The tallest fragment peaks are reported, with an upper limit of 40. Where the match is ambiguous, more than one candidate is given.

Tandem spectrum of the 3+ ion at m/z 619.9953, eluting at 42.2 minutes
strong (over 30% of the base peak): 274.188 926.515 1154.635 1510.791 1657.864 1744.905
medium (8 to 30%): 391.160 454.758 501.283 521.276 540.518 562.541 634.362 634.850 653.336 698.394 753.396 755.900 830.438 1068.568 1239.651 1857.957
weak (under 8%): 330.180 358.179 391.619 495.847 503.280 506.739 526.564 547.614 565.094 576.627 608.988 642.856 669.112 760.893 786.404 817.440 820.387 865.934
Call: LSFDQLLDGPIRNDVR
How sure: 90%
Modifications: none
Elemental formula: C81H132N24O26
Theoretical neutral mass: 1856.9745 Da
Precursor mass error: -5.6 ppm
Share of listed intensity explained: 67%
Cleavages seen: 10 of 15
Species: Caulobacter vibrioides
Fragment ions: 274.188 is y2, 330.180 is y5^2, 926.515 is y8, 521.276 is y9^2, 1154.635 is y10, 634.362 is y11^2, 698.394 is y12^2, 1510.791 is y13, 755.900 is y13^2, 1657.864 is y14, 1744.905 is y15, 817.440 is b7, 454.758 is y8-H2O^2, 391.160 is internal FDQ

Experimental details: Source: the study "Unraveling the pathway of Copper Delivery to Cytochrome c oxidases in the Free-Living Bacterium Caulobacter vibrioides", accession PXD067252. The sample was sourced from Caulobacter vibrioides NA1000. The sample: strain: NA1000; material: whole cells. The digest was prepared with trypsin. Spectra were acquired on timsTOF Pro.